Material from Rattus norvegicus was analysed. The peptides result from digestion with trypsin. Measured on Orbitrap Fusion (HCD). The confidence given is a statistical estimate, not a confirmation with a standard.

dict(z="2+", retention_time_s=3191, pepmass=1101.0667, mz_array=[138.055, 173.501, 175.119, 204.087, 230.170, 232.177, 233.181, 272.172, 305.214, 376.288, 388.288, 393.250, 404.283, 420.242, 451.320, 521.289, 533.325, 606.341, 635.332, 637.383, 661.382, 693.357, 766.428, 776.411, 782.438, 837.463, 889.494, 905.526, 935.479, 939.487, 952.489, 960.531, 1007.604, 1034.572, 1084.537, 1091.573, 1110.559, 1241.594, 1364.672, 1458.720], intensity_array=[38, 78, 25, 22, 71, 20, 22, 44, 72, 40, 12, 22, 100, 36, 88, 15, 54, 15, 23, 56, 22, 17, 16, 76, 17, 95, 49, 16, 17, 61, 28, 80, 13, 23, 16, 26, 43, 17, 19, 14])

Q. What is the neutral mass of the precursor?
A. 2200.119 Da. Working: subtract the proton mass 1.00728 from the m/z, then multiply by 2.

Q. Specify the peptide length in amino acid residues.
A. 15 residues.

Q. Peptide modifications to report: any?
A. Yes, report a TMTpro tag on the N-terminus and a TMTpro tag on K15.

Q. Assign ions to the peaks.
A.
- y1 +K(tmtpro), 451.320
- y3 +GE, 637.383
- y4 +E, 766.428
- y5 +A, 837.463
- y6 +D, 952.489
- y8 +GT, 1110.559
- y9 +M, 1241.594
- b1 +(tmtpro)-V, 404.283
- b2 +E, 533.325
- b3 +Q, 661.382
- b4 +D, 776.411
- b5 +L, 889.494
- b6 +A, 960.531
- b7 +M, 1091.573
- b10 +GTD, 1364.672
- a1, 376.288
- intact tag, 305.214

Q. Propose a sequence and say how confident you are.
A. (tmtpro)-VEQDLAMGTDAEGEK(tmtpro)
Probability: 99%
Next best: n/a